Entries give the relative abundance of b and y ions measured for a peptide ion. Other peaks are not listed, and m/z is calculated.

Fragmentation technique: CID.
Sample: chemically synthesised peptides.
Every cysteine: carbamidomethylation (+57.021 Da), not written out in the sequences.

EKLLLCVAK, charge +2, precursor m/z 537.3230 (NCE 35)
218.150 450 y2
239.128 11 y4^2+
242.660 15 b4^2+
258.145 835 b2
299.202 16 b5^2+
317.218 305 y3
371.229 2208 b3
408.754 74 y7^2+
464.270 139 b8^2+
472.802 2715 y8^2+
477.249 4114 y4
484.313 869 b4
590.333 5630 y5
597.397 452 b5
703.417 5688 y6
757.428 104 b6
816.501 10000 y7
856.496 241 b7
927.533 738 b8

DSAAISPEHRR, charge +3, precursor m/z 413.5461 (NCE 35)
166.114 45 y2^2+
175.119 1611 y1
203.066 1232 b2
234.643 206 y3^2+
274.103 738 b3
299.164 182 y4^2+
331.220 203 y2
345.140 1550 b4
347.691 278 y5^2+
391.207 5073 y6^2+
447.749 10000 y7^2+
454.709 102 b9^2+
458.225 504 b5
468.279 77 y3
483.267 9097 y8^2+
518.786 8052 y9^2+
545.257 46 b6
562.302 147 y10^2+
597.322 114 y4
642.309 14 b7
771.352 7 b8
908.411 16 b9

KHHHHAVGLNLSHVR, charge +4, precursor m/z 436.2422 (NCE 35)
166.764 266 y4^3+
175.119 1160 y1
180.765 46 b4^3+
202.114 194 b3^2+
204.459 113 y5^3+
206.127 489 y3^2+
226.451 376 b5^3+
242.473 657 y6^3+
249.643 854 y4^2+
250.130 359 b6^3+
266.161 409 b2
274.187 743 y2
280.168 187 y7^3+
283.153 266 b7^3+
299.175 166 y8^3+
302.160 620 b8^3+
306.185 790 y5^2+
332.198 771 y9^3+
339.173 1514 b5^2+
355.877 1415 y10^3+
363.206 925 y6^2+
374.691 1641 b6^2+
377.869 1210 b10^3+
401.563 4155 y11^3+
403.220 1080 b3
411.246 2688 y3
415.564 2812 b11^3+
419.748 7095 y7^2+
424.225 3232 b7^2+
444.574 199 b12^3+
447.250 675 y12^3+
448.259 832 y8^2+
490.260 1599 b13^3+
492.936 4062 y13^3+
498.278 4661 y4
509.278 895 b9^2+
523.283 663 b14^3+
533.312 2788 y10^2+
538.622 10000 y14^3+
540.279 1746 b4
566.300 4727 b10^2+
601.841 2183 y11^2+
611.362 1702 y5
622.842 2223 b11^2+
666.358 646 b12^2+
670.371 1222 y12^2+
677.338 203 b5
725.405 2294 y6
738.900 358 y13^2+
748.375 62 b6
784.421 116 b14^2+
838.489 57 y7
847.443 28 b7
895.511 318 y8
994.579 122 y9
1065.616 20 y10
1202.675 32 y11

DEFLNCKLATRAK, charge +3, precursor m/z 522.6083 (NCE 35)
147.113 5 y1
218.150 158 y2
238.153 35 y4^2+
245.077 2194 b2
273.672 115 y5^2+
330.214 152 y6^2+
374.251 198 y3
392.145 965 b3
394.261 147 y7^2+
454.203 129 b7^2+
474.276 617 y8^2+
475.299 992 y4
505.229 770 b4
510.745 1046 b8^2+
531.298 1384 y9^2+
546.263 1184 b9^2+
546.336 1184 y5
587.840 3000 y10^2+
619.272 129 b5
659.420 494 y6
661.374 10000 y11^2+
674.838 215 b11^2+
710.356 171 b12^2+
779.303 107 b6
787.515 118 y7
907.398 193 b7
947.545 28 y8
1020.482 38 b8
1091.519 12 b9

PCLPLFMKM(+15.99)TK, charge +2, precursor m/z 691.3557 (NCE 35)
248.160 73 y2
258.091 3220 b2
371.175 3245 b3
395.196 488 y3
401.204 81 y6^2+
457.746 69 y7^2+
468.228 225 b4
494.261 27 b8^2+
506.272 441 y8^2+
523.291 665 y4
562.814 469 y9^2+
567.779 81 b9^2+
581.312 530 b5
618.303 351 b10^2+
642.829 1337 y10^2+
654.331 997 y5
728.380 671 b6
801.400 1086 y6
859.420 602 b7
914.484 362 y7
987.515 536 b8
1011.537 10000 y8
1124.621 2347 y9
1134.551 126 b9
1235.599 274 b10
1284.651 156 y10

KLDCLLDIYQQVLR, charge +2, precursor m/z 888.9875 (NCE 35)
288.203 365 y2
357.213 1316 b3
387.271 718 y3
460.272 8 y7^2+
486.265 30 b8^2+
515.330 1185 y4
517.244 259 b4
574.327 23 y9^2+
630.328 1135 b5
643.389 2686 y5
695.855 58 b11^2+
710.884 79 y11^2+
743.412 3210 b6
745.390 465 b12^2+
768.398 61 y12^2+
801.932 22 b13^2+
806.452 9209 y6
824.940 414 y13^2+
858.439 5547 b7
919.536 9756 y7
971.523 3259 b8
1034.563 10000 y8
1134.586 1296 b9
1147.647 7300 y9
1260.731 2142 y10
1262.645 905 b10
1390.703 404 b11
1420.762 3735 y11
1489.772 640 b12
1535.789 2720 y12
1602.856 893 b13
1648.873 1160 y13

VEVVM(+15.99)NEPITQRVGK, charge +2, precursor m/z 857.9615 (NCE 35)
303.203 323 y3
328.187 831 b3
401.251 118 y7^2+
427.255 310 b4
459.304 1550 y4
514.298 255 y9^2+
571.320 624 y10^2+
574.291 328 b5
587.362 1095 y5
644.838 2472 y11^2+
688.333 4082 b6
688.410 4082 y6
694.372 2457 y12^2+
706.864 371 b12^2+
743.906 4421 y13^2+
756.398 406 b13^2+
784.909 511 b14^2+
801.494 964 y7
808.427 958 y14^2+
817.376 4744 b7
898.547 10000 y8
914.429 319 b8
1027.513 2454 b9
1027.589 2454 y9
1128.561 403 b10
1141.632 2947 y10
1256.619 358 b11
1288.668 2137 y11
1387.736 350 y12
1412.720 598 b12
1486.805 67 y13
1511.789 609 b13
1568.810 260 b14

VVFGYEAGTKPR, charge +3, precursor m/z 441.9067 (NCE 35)
175.119 11 y1
199.144 10000 b2
251.161 27 y4^2+
272.172 109 y2
279.672 34 y5^2+
315.190 641 y6^2+
346.213 848 b3
379.711 260 y7^2+
400.267 32 y3
403.234 276 b4
461.243 1103 y8^2+
489.754 7568 y9^2+
501.314 47 y4
526.774 9 b10^2+
558.336 70 y5
566.297 97 b5
575.301 3 b11^2+
612.822 1956 y11^2+
629.373 65 y6
695.340 163 b6
758.416 25 y7
766.377 6 b7
921.479 4 y8

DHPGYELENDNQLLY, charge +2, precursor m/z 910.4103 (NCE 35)
253.093 3 b2
295.165 297 y2
350.146 3 b3
407.167 21 b4
408.249 115 y3
471.204 48 b8^2+
528.225 3 b9^2+
536.308 61 y4
570.231 110 b5
642.760 192 b11^2+
650.351 92 y5
699.273 565 b6
706.789 1323 b12^2+
763.331 5605 b13^2+
765.378 304 y6
812.357 3872 b7
819.873 10000 b14^2+
852.897 35 y14^2+
879.421 338 y7
941.400 693 b8
1008.463 139 y8
1055.443 407 b9
1121.547 178 y9
1170.470 432 b10
1250.590 69 y10
1284.513 263 b11
1412.571 721 b12
1413.653 414 y11
1525.655 1047 b13
1567.728 136 y13
1638.740 18 b14

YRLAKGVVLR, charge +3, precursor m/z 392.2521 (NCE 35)
160.589 5 b2^2+
175.119 2136 y1
194.139 163 y3^2+
217.132 22 b3^2+
243.674 172 y4^2+
252.650 94 b4^2+
272.184 315 y5^2+
288.203 2798 y2
316.698 1354 b5^2+
320.172 829 b2
336.232 3750 y6^2+
345.208 1895 b6^2+
371.750 268 y7^2+
387.271 4690 y3
428.292 399 y8^2+
433.256 839 b3
444.277 410 b8^2+
486.340 2275 y4
500.819 286 b9^2+
504.293 7812 b4
506.343 428 y9^2+
543.361 10000 y5
632.388 5029 b5
671.456 297 y6
689.409 415 b6
742.493 10 y7
788.478 75 b7

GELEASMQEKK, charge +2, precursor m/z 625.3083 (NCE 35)
187.071 491 b2
275.208 1887 y2
300.155 1486 b3
332.178 60 y5^2+
375.694 70 y6^2+
404.250 669 y3
411.213 1163 y7^2+
429.198 1093 b4
475.734 1272 y8^2+
500.235 443 b5
532.276 10000 y9^2+
532.309 10000 y4
552.255 281 b10^2+
587.267 1046 b6
596.798 2957 y10^2+
663.349 2681 y5
718.308 430 b7
750.381 5605 y6
821.419 8442 y7
846.366 646 b8
950.461 3826 y8
975.409 2203 b9
1063.545 1229 y9
1103.504 1120 b10

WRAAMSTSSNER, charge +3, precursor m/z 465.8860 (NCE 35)
172.097 40 b2^2+
175.119 1192 y1
243.135 149 b4^2+
253.122 439 y4^2+
296.638 4011 y5^2+
304.162 773 y2
308.655 1892 b5^2+
343.188 2839 b2
347.162 3840 y6^2+
352.171 4270 b6^2+
390.678 2026 y7^2+
402.695 4089 b7^2+
414.225 743 b3
418.204 3872 y3
446.211 4341 b8^2+
456.198 5771 y8^2+
485.262 731 b4
489.727 1259 b9^2+
505.237 8140 y4
527.235 405 y10^2+
546.748 797 b10^2+
592.269 10000 y5
605.286 391 y11^2+
611.269 829 b11^2+
616.302 2588 b5
693.316 1555 y6
703.334 2388 b6
780.348 771 y7
804.382 1958 b7
891.414 151 b8
911.389 33 y8

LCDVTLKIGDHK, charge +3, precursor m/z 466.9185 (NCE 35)
147.113 184 y1
200.103 91 y3^2+
274.122 2205 b2
284.172 3762 y2
285.156 544 y5^2+
349.203 143 y6^2+
389.149 745 b3
399.199 228 y3
405.745 125 y7^2+
415.726 193 b7^2+
456.220 1033 y4
456.269 1033 y8^2+
472.268 241 b8^2+
488.217 377 b4
500.778 61 b9^2+
505.803 604 y9^2+
558.292 5088 b10^2+
563.317 5786 y10^2+
569.304 709 y5
589.265 276 b5
626.821 1807 b11^2+
643.332 10000 y11^2+
697.399 172 y6
702.349 639 b6
810.483 41 y7
830.444 419 b7
911.531 116 y8
943.528 28 b8
1000.550 14 b9
1115.577 56 b10
1125.626 13 y10

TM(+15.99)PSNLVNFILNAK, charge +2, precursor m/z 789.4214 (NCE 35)
249.090 834 b2
332.193 316 y3
346.143 26 b3
410.240 15 y7^2+
433.175 126 b4
445.277 622 y4
516.316 3 y9^2+
547.218 96 b5
558.361 456 y5
573.338 8 y10^2+
660.302 562 b6
665.380 8975 y12^2+
705.429 373 y6
738.898 283 y13^2+
759.371 377 b7
819.472 1302 y7
873.413 134 b8
918.541 1707 y8
1020.482 183 b9
1031.625 450 y9
1133.566 431 b10
1145.668 514 y10
1232.700 130 y11
1246.650 333 b11
1329.753 10000 y12
1360.693 202 b12
1431.730 113 b13